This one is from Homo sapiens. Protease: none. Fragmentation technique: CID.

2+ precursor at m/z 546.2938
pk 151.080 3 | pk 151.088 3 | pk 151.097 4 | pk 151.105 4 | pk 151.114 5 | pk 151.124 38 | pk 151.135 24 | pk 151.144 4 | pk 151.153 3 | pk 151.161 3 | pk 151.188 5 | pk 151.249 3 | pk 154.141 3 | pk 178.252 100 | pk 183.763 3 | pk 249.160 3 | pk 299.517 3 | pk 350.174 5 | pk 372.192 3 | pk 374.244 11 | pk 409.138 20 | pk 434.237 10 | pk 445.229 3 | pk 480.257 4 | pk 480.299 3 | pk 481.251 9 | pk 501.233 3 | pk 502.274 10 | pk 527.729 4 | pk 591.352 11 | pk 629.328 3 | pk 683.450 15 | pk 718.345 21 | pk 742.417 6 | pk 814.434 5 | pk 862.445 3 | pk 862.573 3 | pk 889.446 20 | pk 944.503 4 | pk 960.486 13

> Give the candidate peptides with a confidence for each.
1) [Gln->pyro-Glu]-QLFEKIM[Oxidation]AL (99%)

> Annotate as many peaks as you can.
889.446: b7 | 960.486: b8 | 591.352: y5 | 434.237: y7(2+) | 742.417: b6 | 350.174: y3 | 445.229: b7(2+) | 501.233: b4 | 629.328: b5 | 372.192: b3

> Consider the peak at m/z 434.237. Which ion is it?
m/z: 434.237 | Ion: y7(2+) | Description: the last 7 residues (FEKIMAL), charge 2+